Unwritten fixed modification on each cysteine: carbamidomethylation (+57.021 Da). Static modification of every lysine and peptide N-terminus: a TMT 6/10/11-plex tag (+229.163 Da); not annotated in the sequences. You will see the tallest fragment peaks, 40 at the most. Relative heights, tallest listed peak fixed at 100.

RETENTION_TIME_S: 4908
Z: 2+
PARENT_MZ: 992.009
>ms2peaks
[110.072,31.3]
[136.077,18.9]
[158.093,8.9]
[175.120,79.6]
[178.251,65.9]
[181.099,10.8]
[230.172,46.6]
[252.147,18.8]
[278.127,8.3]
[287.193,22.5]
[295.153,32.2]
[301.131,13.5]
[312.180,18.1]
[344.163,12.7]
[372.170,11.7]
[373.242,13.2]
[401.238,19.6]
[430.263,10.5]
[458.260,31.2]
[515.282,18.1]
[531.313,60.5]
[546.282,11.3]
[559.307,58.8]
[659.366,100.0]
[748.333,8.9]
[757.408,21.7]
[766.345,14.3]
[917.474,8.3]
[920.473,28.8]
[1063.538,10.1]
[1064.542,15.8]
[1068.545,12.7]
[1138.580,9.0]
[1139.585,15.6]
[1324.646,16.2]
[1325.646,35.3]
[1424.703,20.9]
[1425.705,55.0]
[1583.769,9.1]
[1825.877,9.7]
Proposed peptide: GNGTPTYFAADIAYHR
Conf.: very high
Could also be: n/a
Mods: only the fixed ones | Theoretical neutral mass: 1981.9849 Da | Bond coverage: 11 of 15 | Source protein: Arginine--tRNA ligase (argS, B8FZ89) | Protein positions: 313-328 | Measured neutral mass: 1982.003 Da | Residues the ladder does not order: P5-T6, F8-A9, A10-D11, A13-Y14
Ion assignments:
* 110.07 = immonium H
* 136.08 = immonium Y
* 158.09 = y1-NH3
* 175.12 = y1
* 230.17 = tag ion
* 287.19 = b1
* 295.15 = y2-NH3
* 301.13 = internal YH
* 312.18 = y2
* 372.17 = internal AYH
* 373.24 = a2
* 401.24 = b2
* 430.26 = a3
* 458.26 = b3
* 531.31 = a4
* 546.28 = y4
* 559.31 = b4
* 659.37 = y5
* 757.41 = b6
* 920.47 = b7
* 1063.54 = y9
* 1138.58 = b9
* 1324.65 = b11
* 1424.70 = y12

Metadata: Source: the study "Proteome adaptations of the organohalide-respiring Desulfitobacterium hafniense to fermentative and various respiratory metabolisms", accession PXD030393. The sample was prepared from Desulfitobacterium hafniense DCB-2. Conditions of this sample: strain: DCB-2; material: cells; extract: OFF-Gel peptide fraction; fraction: 10. Proteins were subjected to digestion with trypsin. Spectra from Orbitrap Fusion Lumos, fragmentation method HCD.